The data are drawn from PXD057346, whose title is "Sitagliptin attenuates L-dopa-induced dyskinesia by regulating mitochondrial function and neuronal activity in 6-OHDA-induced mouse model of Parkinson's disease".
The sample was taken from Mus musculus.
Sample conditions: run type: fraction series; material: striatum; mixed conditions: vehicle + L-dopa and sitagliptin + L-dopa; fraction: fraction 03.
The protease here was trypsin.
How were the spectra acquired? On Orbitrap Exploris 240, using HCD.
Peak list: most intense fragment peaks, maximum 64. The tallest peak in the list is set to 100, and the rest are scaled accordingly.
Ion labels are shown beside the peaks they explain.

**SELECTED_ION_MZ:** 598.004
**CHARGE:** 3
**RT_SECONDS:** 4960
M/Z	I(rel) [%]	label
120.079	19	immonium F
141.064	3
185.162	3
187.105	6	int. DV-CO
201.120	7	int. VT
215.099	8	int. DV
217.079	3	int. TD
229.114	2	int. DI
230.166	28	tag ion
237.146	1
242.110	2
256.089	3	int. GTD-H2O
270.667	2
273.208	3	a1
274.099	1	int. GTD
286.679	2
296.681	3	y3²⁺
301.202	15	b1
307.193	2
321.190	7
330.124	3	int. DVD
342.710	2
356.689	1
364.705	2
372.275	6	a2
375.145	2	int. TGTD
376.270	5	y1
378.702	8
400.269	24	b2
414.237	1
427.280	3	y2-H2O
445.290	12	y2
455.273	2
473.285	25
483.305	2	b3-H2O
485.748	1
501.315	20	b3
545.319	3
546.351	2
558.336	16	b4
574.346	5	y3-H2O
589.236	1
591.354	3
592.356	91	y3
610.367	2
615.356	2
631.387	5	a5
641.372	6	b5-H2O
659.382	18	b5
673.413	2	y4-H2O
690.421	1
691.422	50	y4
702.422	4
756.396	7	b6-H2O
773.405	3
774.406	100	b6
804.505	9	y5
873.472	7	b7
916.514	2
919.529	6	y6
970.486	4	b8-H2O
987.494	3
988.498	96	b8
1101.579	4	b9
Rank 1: (+229.16)-AVTGTDVDIVFS(-18.01)K(+229.16)
Match confidence: strong
Alternative assignments: n/a
Intensity explained: 87%
Cleavages seen: 12 of 12
Source protein: Tubulin polymerization-promoting protein family member 3 (Tppp3, Q9CRB6)
Observed mass: 1790.990 Da
Order taken from the database: none